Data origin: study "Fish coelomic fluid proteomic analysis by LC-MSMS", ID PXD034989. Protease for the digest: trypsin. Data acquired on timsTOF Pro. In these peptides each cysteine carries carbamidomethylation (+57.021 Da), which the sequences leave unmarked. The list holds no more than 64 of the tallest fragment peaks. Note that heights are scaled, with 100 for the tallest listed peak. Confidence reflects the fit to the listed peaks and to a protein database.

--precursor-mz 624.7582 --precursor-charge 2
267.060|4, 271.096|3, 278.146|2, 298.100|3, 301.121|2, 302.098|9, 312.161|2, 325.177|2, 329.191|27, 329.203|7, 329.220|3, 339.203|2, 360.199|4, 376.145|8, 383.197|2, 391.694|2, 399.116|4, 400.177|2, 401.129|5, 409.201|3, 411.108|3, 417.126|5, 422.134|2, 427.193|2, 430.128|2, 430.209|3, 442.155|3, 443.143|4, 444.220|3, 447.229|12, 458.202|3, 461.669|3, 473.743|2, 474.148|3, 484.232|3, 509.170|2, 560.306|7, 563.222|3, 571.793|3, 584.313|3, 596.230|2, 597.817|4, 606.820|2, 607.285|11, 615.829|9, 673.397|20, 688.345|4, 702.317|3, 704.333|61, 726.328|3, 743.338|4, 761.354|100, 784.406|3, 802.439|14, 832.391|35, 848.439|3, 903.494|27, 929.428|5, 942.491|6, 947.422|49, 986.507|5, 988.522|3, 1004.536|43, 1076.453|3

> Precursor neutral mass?
1247.502 Da, obtained as 2 × (m/z − 1.00728).

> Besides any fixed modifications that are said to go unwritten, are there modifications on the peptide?
No, none to report.

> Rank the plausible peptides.
DGEDAGPYDGPR - 0.99

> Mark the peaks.
y7 761.35; y6 704.33; y9 947.42; y8 832.39; y3 329.19; y5 607.29; b3 302.10; b4 417.13; b4-H2O 399.12; y7-H2O 743.34; y10 1076.45; y4 444.22; y4-NH3 427.19; y3-NH3 312.16
Looks chimeric with: DKTTELISANR, 2+, precursor 624.33. Ions: y3 360.20; y4 447.23; y6 673.40; b6 688.35; y7 802.44; y9 1004.54